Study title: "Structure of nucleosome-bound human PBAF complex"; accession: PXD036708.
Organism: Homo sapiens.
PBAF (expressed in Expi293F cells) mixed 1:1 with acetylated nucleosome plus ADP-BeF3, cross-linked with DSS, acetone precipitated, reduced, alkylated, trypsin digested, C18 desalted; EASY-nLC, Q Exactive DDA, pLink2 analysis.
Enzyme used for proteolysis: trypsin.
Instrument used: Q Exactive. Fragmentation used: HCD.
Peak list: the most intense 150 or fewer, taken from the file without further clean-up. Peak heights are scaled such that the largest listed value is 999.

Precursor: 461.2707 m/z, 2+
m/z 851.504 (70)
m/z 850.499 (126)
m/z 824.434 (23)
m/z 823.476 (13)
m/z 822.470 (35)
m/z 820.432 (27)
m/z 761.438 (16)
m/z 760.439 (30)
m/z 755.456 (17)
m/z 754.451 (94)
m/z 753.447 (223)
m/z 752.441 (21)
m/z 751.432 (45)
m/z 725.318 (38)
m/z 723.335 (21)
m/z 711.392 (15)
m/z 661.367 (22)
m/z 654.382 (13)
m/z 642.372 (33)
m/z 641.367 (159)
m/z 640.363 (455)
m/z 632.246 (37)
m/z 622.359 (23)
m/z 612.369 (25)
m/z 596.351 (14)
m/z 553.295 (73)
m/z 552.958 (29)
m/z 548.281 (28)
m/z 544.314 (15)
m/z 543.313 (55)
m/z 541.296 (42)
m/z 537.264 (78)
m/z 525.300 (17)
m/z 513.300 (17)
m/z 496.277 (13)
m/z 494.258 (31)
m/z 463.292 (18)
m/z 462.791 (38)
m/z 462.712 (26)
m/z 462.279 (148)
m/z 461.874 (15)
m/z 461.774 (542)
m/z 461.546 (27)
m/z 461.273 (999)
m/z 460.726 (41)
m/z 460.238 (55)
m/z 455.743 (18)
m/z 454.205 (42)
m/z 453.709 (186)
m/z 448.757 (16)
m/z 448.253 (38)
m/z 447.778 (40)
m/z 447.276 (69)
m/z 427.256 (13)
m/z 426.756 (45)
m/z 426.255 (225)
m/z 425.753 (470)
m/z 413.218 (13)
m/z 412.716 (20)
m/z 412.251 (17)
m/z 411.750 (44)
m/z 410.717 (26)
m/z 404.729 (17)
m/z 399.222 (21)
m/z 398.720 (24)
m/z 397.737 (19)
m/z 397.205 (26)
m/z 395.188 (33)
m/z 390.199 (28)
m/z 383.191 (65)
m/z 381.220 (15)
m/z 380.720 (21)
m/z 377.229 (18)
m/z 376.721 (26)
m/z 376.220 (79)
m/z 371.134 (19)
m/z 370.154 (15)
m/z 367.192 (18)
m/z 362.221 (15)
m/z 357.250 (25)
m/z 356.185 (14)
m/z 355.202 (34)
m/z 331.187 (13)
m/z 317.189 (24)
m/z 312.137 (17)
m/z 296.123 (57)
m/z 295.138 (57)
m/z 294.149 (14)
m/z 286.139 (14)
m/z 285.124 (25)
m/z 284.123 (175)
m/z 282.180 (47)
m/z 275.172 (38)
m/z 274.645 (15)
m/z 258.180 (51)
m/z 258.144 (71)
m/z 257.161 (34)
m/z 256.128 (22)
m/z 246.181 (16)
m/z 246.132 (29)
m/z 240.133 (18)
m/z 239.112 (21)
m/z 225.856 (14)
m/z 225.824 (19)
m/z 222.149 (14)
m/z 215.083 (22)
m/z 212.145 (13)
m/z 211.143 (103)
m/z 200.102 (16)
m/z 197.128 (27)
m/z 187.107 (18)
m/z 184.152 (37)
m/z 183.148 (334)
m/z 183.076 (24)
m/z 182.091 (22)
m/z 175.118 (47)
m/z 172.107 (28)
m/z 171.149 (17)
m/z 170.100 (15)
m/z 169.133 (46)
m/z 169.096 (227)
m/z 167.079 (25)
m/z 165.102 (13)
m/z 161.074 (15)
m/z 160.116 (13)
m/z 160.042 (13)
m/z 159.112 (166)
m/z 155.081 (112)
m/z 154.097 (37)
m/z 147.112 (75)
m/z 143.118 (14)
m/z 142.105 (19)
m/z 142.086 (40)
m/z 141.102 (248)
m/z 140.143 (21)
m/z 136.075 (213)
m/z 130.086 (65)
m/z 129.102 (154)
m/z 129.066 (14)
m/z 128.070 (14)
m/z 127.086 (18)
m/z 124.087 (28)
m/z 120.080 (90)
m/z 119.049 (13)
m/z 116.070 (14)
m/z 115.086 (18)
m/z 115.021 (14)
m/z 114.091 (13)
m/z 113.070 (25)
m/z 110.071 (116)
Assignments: y1 +K (147.112), y2 +V (246.181), y6 (654.382), y8^2 +PG (404.729), b2 +LP (211.143), b4 +GD (383.191), y1-18 (129.102), y1-17 (130.086), a2 (183.148), p^2 (461.273), a2+i (184.152), b2+i (212.145), p^2+i (461.774), p^2+2i (462.279)
Interpretation: LPGDVPPVK - medium, 75%